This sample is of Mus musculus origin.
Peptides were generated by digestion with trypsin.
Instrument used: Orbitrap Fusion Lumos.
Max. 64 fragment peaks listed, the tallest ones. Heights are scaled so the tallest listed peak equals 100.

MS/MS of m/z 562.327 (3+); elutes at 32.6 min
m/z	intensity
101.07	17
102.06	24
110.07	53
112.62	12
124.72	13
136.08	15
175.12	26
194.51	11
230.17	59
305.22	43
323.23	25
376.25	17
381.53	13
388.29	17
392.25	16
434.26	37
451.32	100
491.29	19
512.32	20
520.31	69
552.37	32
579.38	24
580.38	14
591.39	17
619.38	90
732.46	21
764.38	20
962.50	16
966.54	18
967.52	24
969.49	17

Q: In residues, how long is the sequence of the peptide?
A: 9 residues in total.

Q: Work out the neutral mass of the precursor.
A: The value is 1683.959 Da, the product of (m/z − 1.00728) and 3.

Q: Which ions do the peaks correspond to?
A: 101.07 (Imm-Q), 102.06 (Imm-E), 305.22 (whole tag), 392.25 (b1), 451.32 (y1), 520.31 (b2), 579.38 (y2), 591.39 (a3), 619.38 (b3), 732.46 (b4)

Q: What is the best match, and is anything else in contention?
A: [TMTpro]-SQVINEMQK[TMTpro]
Chance of being right: 99%

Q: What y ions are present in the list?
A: y1 and y2.

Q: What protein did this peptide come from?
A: Autophagy protein 5 (Atg5, Q99J83), residues 139 to 147.

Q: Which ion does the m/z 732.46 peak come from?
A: m/z 732.46 represents b4, namely the first 4 residues (SQVI), charge 1+.